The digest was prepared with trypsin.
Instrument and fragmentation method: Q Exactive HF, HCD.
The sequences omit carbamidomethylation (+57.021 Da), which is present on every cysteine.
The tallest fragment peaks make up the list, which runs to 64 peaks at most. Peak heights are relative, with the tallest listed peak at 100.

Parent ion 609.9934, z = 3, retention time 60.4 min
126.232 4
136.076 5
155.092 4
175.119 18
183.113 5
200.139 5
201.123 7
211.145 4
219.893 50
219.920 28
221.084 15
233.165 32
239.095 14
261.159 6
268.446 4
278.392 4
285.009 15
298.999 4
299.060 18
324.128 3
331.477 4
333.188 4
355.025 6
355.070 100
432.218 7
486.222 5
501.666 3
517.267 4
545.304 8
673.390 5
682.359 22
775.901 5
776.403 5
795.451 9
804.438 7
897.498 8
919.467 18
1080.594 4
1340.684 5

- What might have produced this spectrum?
  FIQVEDSTLLHLQER
Match confidence: 99%
Could also be: none found

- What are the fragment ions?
  y(1) at 175.12, y(3) at 432.22, y(4) at 545.30, y(5) at 682.36, y(6) at 795.45, y(11) at 1340.68, b(2) at 261.16, y(13)-NH3++ at 775.90, a(2) at 233.17, y(13)-NH3++ isotope at 776.40

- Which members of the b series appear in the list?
  b2.